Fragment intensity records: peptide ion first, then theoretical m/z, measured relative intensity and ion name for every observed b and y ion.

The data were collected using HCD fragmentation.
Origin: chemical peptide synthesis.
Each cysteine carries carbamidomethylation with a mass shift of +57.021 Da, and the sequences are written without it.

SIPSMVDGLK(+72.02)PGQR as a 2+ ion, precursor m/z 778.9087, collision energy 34
	(175.119) 20 "y1+"
	(201.123) 9 "b2+"
	(298.176) 3 "b3+"
	(303.178) 2 "y2+"
	(360.199) 3 "y3+"
	(385.208) 2 "b4+"
	(457.252) 100 "y4+"
	(657.368) 31 "y5+"
	(678.851) 18 "y12++"
	(770.452) 11 "y6+"
	(827.473) 76 "y7+"
	(900.450) 6 "b9+"
	(942.500) 92 "y8+"
	(1041.569) 52 "y9+"
	(1172.609) 31 "y10+"
	(1259.641) 37 "y11+"
	(1356.694) 36 "y12+"

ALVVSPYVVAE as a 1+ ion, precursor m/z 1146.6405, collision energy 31
	(185.128) 38 "b2+"
	(219.098) 12 "y2+"
	(284.197) 100 "b3+"
	(318.166) 6 "y3+"
	(383.265) 40 "b4+"
	(417.234) 13 "y4+"
	(470.297) 43 "b5+"
	(567.350) 7 "b6+"
	(677.350) 57 "y6+"
	(730.413) 69 "b7+"
	(764.383) 12 "y7+"
	(829.482) 44 "b8+"
	(928.550) 9 "b9+"

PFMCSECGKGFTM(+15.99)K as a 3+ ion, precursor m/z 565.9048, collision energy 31
	(147.113) 29 "y1+"
	(245.128) 68 "b2+"
	(294.148) 12 "y2+"
	(376.169) 14 "b3+"
	(392.705) 3 "y7++"
	(395.196) 10 "y3+"
	(472.720) 10 "y8++"
	(536.200) 7 "b4+"
	(542.264) 5 "y4+"
	(580.757) 17 "y10++"
	(599.286) 27 "y5+"
	(623.232) 3 "b5+"
	(651.259) 3 "b11++"
	(660.773) 59 "y11++"
	(726.293) 100 "y12++"
	(752.274) 7 "b6+"
	(784.402) 14 "y7+"
	(799.827) 66 "y13++"
	(912.305) 2 "b7+"
	(944.433) 12 "y8+"
	(1073.475) 5 "y9+"
	(1160.507) 15 "y10+"
	(1320.538) 7 "y11+"

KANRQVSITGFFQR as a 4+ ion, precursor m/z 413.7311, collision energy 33
	(175.119) 33 "y1+"
	(200.139) 1 "b2+"
	(225.627) 14 "y3++"
	(262.152) 2 "b7+++"
	(299.161) 6 "y4++"
	(299.675) 3 "b5++"
	(303.178) 56 "y2+"
	(349.209) 10 "b6++"
	(392.725) 49 "b7++"
	(449.267) 12 "b8++"
	(450.246) 100 "y3+"
	(499.791) 4 "b9++"
	(528.301) 20 "b10++"
	(597.314) 12 "y4+"
	(601.836) 1 "b11++"
	(654.336) 21 "y5+"
	(697.410) 3 "b6+"
	(755.383) 3 "y6+"
	(784.442) 5 "b7+"
	(1055.596) 2 "b10+"

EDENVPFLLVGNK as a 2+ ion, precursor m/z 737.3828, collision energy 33
	(147.113) 6 "y1+"
	(245.077) 13 "b2+"
	(261.156) 5 "y2+"
	(318.177) 18 "y3+"
	(374.119) 7 "b3+"
	(417.246) 23 "y4+"
	(444.271) 2 "y8++"
	(488.162) 12 "b4+"
	(530.330) 13 "y5+"
	(587.231) 8 "b5+"
	(643.414) 8 "y6+"
	(790.482) 5 "y7+"
	(887.535) 100 "y8+"
	(986.603) 7 "y9+"
	(1100.646) 4 "y10+"